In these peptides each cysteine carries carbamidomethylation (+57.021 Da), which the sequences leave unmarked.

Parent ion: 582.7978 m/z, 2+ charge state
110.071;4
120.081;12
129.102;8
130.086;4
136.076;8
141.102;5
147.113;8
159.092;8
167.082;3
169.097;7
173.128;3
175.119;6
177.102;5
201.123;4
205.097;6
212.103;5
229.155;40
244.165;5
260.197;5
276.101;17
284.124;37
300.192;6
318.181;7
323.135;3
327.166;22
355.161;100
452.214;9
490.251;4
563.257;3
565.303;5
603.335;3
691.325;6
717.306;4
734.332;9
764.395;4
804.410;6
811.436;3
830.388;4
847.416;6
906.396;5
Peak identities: 147.113 -> y1 +K, 734.332 -> y6, 847.416 -> y7 +L, 205.097 -> b2 +FG, 318.181 -> b3 +L, 129.102 -> y1-H2O, 130.086 -> y1-NH3, 717.306 -> y6-NH3, 830.388 -> y7-NH3, 177.102 -> a2, 120.081 -> imm. F
Candidate: FGLLDEDGK(carb)K
Confidence: 40%
Lower-ranked matches: something unlisted (60%)
Measured neutral mass: 1163.581 Da

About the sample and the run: The sample material stems from Homo sapiens. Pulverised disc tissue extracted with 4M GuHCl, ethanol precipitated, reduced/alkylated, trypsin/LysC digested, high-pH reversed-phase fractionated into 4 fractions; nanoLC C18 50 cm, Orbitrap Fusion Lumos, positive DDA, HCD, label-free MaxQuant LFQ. Conditions of this sample: material: intervertebral disc; extract: 4M guanidine hydrochloride extract, tryptic peptides; fraction: high pH reversed-phase fraction 2. Proteolysis was carried out with trypsin. The instrument was Orbitrap Fusion Lumos, and the fragmentation method was HCD.